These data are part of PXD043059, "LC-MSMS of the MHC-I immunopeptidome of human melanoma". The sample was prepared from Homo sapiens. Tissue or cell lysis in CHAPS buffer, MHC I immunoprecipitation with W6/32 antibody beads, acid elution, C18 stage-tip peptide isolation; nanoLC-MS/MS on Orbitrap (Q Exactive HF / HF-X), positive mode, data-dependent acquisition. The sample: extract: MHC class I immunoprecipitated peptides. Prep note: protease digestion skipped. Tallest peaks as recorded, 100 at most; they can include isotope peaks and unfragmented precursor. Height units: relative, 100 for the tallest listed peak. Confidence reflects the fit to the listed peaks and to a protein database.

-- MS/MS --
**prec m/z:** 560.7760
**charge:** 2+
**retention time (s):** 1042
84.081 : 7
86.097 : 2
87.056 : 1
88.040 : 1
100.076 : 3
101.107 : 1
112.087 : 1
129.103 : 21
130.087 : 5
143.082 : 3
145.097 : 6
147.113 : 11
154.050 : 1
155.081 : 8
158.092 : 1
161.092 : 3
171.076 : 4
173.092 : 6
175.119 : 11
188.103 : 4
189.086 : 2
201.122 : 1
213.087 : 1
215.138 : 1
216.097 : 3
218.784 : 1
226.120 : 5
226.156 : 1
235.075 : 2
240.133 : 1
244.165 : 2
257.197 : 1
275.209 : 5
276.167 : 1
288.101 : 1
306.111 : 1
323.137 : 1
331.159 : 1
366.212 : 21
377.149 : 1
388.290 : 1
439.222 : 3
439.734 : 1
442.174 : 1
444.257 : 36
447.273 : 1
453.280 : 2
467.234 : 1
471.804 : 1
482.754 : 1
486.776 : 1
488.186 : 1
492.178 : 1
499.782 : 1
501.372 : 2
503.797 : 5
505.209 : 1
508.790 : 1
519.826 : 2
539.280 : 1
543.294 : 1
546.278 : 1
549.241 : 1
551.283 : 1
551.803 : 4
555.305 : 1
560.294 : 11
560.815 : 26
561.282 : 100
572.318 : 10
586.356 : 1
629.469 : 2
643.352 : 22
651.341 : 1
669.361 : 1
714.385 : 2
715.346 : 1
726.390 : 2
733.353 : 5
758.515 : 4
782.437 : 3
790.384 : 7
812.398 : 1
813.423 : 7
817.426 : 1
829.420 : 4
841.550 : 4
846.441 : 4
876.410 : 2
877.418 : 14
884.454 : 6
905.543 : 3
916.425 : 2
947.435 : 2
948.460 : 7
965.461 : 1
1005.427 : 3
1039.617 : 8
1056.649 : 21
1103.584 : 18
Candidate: ATASM(ox)AQPATR 0.99
Modified residues: oxidation on M5
Error: +2.8 ppm
Intensity explained: 30%
Bonds covered: 8 of 10
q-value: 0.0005
From protein: Ribonuclease P protein subunit p25 (RPP25, Q9BUL9)
Species: Homo sapiens
Residues the ladder does not order: A1-T2, P8-A9
Fragment assignments:
112.087: R-NH3 immonium
145.097: a2
155.081: b2-H2O
158.092: y1-NH3
173.092: b2
175.119: y1
226.120: b3-H2O
276.167: y2
288.101: internal ASM(ox)-H2O
306.111: internal ASM(ox)
331.159: b4
377.149: internal ASM(ox)A
439.222: y8++
444.257: y4
549.241: b6
572.318: y5
643.352: y6
726.390: y7-CH4SO
790.384: y7
813.423: y8-CH4SO
877.418: y8
884.454: y9-CH4SO
948.460: y9